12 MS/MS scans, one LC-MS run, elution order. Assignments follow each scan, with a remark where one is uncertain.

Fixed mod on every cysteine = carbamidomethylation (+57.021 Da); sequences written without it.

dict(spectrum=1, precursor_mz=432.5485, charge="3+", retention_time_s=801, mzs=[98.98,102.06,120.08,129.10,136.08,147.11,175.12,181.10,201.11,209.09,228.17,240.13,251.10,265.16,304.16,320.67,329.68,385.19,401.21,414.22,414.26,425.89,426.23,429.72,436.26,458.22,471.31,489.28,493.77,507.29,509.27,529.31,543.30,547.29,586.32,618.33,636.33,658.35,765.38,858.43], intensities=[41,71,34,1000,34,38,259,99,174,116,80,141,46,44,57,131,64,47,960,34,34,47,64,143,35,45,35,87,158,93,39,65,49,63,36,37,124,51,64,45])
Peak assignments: none
Sequences that fit: no peptide assigned

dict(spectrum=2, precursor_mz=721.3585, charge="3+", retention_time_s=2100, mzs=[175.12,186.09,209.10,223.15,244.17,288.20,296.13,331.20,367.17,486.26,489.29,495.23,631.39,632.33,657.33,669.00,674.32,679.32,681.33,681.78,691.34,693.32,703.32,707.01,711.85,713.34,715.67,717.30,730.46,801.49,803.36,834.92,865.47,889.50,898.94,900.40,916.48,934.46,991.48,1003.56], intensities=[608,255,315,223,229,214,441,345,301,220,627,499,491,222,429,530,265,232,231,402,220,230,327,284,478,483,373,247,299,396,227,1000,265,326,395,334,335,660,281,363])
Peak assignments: none
Sequences that fit: no reliable match

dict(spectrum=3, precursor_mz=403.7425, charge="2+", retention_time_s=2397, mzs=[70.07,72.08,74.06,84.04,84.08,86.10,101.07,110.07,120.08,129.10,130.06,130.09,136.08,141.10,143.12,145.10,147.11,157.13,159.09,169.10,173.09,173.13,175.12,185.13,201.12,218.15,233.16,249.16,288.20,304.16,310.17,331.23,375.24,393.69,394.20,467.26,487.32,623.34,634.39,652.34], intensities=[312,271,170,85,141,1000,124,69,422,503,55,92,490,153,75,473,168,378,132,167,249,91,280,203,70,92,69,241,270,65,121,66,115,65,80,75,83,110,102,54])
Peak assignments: y1 +K (147.11), y2 +A (218.15), y3 +I (331.23), y5 +GV (487.32), y6 +F (634.39), b2 +TA (173.09), y1-H2O (129.10), y1-NH3 (130.09), y2-NH3 (201.12), a1 (74.06), a2 (145.10), IA-CO internal (157.13), IA internal (185.13), FGV internal (304.16), imm. V (72.08), imm. K-NH3 (84.08), imm. L/I (86.10), imm. F (120.08)
Sequences that fit:
#1 TAFGVIAK	medium, 80%

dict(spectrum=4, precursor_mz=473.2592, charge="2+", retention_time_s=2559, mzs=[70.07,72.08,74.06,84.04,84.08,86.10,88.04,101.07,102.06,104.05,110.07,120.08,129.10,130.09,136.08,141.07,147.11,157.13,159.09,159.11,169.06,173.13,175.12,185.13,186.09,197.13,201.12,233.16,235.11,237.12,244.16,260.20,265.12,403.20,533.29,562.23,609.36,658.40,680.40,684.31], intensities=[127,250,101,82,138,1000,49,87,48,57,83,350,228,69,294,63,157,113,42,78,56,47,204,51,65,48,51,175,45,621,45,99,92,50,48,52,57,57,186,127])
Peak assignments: y1 +K (147.11), y2 +L (260.20), y5 +YSV (609.36), y6 +A (680.40), b2 +TY (265.12), y1-H2O (129.10), y1-NH3 (130.09), a1 (74.06), a2 (237.12), YA internal (235.11), imm. V (72.08), imm. K-NH3 (84.08), imm. L/I (86.10), imm. Y (136.08)
Sequences that fit:
#1 TYAYSVLK via the M+1 peak	low, 45%

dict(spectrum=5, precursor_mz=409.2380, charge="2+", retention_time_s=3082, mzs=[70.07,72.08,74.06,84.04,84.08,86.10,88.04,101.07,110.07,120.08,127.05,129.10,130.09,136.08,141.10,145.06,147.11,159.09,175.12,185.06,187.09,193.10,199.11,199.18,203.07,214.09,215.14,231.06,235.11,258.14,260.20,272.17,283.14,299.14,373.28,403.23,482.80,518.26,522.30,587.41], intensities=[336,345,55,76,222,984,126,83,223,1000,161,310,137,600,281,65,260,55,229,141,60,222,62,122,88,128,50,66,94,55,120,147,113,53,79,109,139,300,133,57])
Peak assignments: y1 +K (147.11), y2 +L (260.20), y3 +L (373.28), y5 +TL (587.41), b2 +DD (231.06), y1-H2O (129.10), y1-NH3 (130.09), a1 (88.04), a2 (203.07), imm. T (74.06), imm. K-NH3 (84.08), imm. L/I (86.10)
Sequences that fit:
#1 DDTLLLK	medium, 75%

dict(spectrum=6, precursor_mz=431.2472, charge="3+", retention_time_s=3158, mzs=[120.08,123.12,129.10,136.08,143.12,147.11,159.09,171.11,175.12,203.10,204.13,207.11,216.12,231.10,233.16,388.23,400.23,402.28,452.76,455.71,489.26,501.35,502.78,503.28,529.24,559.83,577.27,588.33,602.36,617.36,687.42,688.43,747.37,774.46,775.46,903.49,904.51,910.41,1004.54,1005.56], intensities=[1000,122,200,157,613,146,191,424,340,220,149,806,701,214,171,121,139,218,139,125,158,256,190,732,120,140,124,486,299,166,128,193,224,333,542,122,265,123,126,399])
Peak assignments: none
Sequences that fit: not identified

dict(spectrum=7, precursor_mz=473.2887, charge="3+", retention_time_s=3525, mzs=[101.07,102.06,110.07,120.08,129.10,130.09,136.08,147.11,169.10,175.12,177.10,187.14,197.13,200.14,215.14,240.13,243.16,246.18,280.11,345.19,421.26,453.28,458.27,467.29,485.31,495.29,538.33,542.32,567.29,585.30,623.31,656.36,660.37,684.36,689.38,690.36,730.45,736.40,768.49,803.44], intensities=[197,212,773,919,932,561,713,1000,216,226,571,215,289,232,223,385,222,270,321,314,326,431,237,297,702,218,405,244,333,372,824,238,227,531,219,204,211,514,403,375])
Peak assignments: none
Sequences that fit: not identified
A peptide near this m/z would explain some peaks: RTPETVISDVFR [z=3] - y1 (175.12), y3 (421.26), b5 (585.30), y5 (623.31), b6 (684.36), y6 (736.40)

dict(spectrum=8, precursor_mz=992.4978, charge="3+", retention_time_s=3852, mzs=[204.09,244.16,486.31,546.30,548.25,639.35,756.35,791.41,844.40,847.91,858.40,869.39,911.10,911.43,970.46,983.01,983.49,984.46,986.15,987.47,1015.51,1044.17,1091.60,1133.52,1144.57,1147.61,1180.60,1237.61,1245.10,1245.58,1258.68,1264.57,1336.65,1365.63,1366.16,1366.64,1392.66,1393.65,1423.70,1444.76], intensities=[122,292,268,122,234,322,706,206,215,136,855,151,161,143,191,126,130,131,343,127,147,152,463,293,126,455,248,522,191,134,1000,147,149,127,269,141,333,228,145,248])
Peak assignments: none
Sequences that fit: no reliable match

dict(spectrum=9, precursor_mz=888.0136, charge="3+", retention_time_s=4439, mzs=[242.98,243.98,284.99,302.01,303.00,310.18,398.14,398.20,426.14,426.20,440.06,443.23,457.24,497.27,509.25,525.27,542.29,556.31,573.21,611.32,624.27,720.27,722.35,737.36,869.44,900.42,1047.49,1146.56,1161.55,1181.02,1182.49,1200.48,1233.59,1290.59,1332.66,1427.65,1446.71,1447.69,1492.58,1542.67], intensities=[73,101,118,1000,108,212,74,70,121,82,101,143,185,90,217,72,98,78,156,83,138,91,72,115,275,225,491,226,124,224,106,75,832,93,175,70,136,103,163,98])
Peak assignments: none
Sequences that fit: no reliable match

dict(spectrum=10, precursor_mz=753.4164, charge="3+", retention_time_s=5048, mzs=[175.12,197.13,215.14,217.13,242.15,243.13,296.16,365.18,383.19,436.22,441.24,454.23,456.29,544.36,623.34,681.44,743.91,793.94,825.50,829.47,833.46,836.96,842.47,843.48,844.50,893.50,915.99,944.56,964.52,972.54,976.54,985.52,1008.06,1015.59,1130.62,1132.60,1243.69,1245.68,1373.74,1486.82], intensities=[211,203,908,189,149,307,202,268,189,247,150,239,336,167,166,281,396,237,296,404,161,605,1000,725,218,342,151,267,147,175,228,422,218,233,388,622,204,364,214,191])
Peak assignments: none
Sequences that fit: unassigned
A peptide near this m/z would explain some peaks: VGDGPFPTELLDATGEILQKR [z=3] - y1 (175.12), y4 (544.36), y8 (944.56), y9 (1015.59), y10 (1130.62), y11 (1243.69)

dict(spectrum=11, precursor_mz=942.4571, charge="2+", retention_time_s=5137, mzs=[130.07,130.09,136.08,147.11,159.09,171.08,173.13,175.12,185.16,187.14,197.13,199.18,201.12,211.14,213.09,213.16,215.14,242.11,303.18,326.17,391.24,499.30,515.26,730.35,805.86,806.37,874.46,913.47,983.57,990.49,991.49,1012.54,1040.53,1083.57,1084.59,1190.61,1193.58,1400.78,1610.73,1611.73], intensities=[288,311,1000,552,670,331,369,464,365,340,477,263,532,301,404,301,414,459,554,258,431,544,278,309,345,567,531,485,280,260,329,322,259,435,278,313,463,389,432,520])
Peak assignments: none
Sequences that fit: not identified

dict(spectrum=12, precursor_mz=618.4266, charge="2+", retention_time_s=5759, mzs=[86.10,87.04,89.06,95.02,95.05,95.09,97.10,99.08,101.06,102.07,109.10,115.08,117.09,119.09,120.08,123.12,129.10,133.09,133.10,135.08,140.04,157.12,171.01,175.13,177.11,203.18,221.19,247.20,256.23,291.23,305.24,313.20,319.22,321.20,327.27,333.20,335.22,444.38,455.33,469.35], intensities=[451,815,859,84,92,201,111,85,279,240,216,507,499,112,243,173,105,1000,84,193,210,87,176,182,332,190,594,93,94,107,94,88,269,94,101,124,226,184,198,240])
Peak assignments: none
Sequences that fit: no peptide assigned

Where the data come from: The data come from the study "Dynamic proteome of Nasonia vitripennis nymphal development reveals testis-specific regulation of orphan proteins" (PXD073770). The sample originates from Nasonia vitripennis. The proteins were cleaved with trypsin. Data acquired on Q Exactive HF.